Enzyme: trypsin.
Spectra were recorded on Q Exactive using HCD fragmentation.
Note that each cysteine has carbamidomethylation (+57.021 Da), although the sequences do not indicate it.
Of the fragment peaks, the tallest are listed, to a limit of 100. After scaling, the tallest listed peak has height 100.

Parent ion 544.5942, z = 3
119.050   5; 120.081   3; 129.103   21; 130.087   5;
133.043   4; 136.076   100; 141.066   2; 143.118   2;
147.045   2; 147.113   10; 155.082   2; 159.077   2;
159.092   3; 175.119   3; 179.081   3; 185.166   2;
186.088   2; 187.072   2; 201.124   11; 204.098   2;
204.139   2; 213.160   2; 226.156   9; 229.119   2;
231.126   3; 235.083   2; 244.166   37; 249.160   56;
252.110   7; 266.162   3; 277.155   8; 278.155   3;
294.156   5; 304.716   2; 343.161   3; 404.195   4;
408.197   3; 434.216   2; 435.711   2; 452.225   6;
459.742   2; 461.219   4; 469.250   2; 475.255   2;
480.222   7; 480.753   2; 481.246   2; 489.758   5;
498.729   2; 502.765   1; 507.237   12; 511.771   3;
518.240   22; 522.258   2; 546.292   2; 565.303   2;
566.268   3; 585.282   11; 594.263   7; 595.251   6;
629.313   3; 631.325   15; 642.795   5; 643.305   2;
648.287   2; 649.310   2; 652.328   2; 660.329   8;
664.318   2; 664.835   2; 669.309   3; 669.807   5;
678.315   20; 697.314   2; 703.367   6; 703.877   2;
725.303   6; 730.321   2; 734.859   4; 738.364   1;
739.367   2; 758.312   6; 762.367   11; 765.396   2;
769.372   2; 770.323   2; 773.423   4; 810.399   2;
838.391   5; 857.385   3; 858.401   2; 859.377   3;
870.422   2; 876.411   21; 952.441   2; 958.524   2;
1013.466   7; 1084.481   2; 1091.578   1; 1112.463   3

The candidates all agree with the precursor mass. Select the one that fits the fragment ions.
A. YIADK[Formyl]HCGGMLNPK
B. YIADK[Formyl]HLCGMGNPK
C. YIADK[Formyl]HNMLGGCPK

It is C, YIADK[Formyl]HNMLGGCPK. The b and y ions that match come to 10 for A, 10 for B and 16 for C.

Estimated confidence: 90%
Ions assigned:
y1-H2O	129.103
y1-NH3	130.087
imm. C(cam)	133.043
imm. Y	136.076
y1	147.113
int(AD-CO)	159.077
int(AD)	187.072
y2-H2O	226.156
y2	244.166
a2	249.160
int(HN)	252.110
int(K[Formyl]H-CO)	266.162
b2	277.155
int(K[Formyl]H)	294.156
int(ADK[Formyl])	343.161
y3	404.195
int(K[Formyl]HN)	408.197
b7²⁺	435.711
y4	461.219
int(ADK[Formyl]H)	480.222
y9-NH3²⁺	498.729
y9²⁺	507.237
y5	518.240
y10²⁺	585.282
y6	631.325
y11²⁺	642.795
y12-H2O²⁺	669.309
y12-NH3²⁺	669.807
y12²⁺	678.315
y13²⁺	734.859
b6-H2O	738.364
y7	762.367
y8-NH3	859.377
y8	876.411
y9	1013.466